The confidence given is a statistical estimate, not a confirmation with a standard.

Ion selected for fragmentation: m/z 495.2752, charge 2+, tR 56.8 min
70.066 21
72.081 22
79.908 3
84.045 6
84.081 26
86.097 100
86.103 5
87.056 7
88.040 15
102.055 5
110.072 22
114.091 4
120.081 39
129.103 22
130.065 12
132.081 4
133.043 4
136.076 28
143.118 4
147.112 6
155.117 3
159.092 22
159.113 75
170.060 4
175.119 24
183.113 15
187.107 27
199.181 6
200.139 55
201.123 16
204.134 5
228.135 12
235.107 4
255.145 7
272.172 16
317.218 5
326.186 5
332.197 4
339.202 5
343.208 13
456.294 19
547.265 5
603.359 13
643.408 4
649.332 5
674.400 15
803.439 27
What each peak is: 70.066 [imm P]; 72.081 [imm V]; 84.045 [imm E-H2O]; 86.097 [imm L/I]; 102.055 [imm E]; 120.081 [imm F]; 159.113 [a2]; 175.119 [y1]; 187.107 [b2]; 255.145 [y2-NH3]; 272.172 [y2]; 326.186 [y3-NH3]; 332.197 [AFL internal]; 343.208 [y3]; 456.294 [y4]; 603.359 [y5]; 674.400 [y6]; 803.439 [y7]
Interpretation: SVEAFLAPR [99%]
Mods: none; Chemical formula: C45H72N12O13; Calculated mass: 988.5342 Da; Precursor mass error: +1.7 ppm; Explained intensity: 57%; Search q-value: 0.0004; Protein: Receptor ligand binding region domain-containing protein (DPMN_012921, A0A9D4N6P7); Location: 665-673; Protein's organism: Dreissena polymorpha; Measured neutral mass: 988.536 Da; Residues whose order the peaks leave open: S1-V2

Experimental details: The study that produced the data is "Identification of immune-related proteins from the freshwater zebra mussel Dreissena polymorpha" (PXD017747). Species: Dreissena polymorpha. Enzyme used for proteolysis: trypsin. The instrument in this experiment was Q Exactive HF.